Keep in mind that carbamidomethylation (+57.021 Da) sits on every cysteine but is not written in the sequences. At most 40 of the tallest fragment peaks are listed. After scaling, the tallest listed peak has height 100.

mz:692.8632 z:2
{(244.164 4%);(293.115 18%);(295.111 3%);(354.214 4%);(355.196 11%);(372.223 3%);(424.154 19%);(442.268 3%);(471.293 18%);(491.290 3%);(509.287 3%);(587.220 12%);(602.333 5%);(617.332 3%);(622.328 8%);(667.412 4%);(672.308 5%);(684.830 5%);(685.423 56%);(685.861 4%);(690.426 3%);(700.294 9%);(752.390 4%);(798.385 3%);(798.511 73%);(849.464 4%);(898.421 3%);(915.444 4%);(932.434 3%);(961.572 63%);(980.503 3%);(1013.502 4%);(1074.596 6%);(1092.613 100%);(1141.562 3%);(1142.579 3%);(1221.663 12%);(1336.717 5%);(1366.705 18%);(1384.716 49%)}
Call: YEMYLK(hib)VQPK
Conf.: high, 90%
Chemical formula: C65H101N13O18S
Backbone bonds with an ion: 8 of 9
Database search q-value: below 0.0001
Source protein: Inter-alpha-trypsin inhibitor heavy chain H3 (Itih3, Q61704)
Position in protein: 167-176
Residues whose order the peaks leave open: P9-K10
Ion assignments:
y2	244.164
y3	372.223
y4	471.293
y5	685.423
y6	798.511
y7	961.572
y8	1092.613
y9	1221.663
b2	293.115
b3	424.154
b4	587.220
b5	700.294
b7	1013.502
b8	1141.562
y3-H2O	354.214
y3-NH3	355.196
y9-H2O 2+	602.333
a5	672.308
prec	1384.716
internal MY	295.111
internal K(hib)VQ	442.268
internal YLK(hib)	491.290
internal MYLK(hib)	622.328

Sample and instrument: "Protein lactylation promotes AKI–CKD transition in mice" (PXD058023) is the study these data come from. Derived from Mus musculus. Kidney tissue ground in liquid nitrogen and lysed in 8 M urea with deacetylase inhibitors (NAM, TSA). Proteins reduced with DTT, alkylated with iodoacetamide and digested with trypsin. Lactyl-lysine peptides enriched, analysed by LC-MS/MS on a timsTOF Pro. Protein cleavage by trypsin. The peptides were measured on timsTOF Pro. Where isotope peaks gave a fragment's charge, it was converted to its singly charged m/z.